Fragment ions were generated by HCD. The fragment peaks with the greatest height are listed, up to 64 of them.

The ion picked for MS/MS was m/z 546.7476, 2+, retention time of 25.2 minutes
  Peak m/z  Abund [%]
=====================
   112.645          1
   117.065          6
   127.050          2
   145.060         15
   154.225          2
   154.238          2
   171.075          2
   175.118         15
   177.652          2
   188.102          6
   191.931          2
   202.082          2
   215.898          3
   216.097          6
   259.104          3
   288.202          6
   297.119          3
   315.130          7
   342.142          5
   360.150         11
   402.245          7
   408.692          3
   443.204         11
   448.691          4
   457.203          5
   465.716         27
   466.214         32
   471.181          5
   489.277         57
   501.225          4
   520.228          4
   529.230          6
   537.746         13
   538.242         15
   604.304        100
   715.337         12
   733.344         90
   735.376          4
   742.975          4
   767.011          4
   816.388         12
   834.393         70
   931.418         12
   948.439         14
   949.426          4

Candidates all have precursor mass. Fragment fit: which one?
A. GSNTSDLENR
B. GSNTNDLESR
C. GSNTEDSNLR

C, peptide GSNTEDSNLR.

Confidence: 99%
Fragment matches:
175.118 y1 +R
288.202 y2 +L
402.245 y3 +N
489.277 y4 +S
604.304 y5 +D
733.344 y6 +E
834.393 y7 +T
948.439 y8 +N
145.060 b2 +GS
259.104 b3 +N
360.150 b4 +T
715.337 y6-H2O
816.388 y7-H2O
408.692 y7-H2O++
931.418 y8-NH3
465.716 y8-H2O++
466.214 y8-NH3++
127.050 b2-H2O
342.142 b4-H2O
471.181 b5-H2O
117.065 a2
537.746 parent-H2O++
188.102 int NT-CO
202.082 int SN
216.097 int NT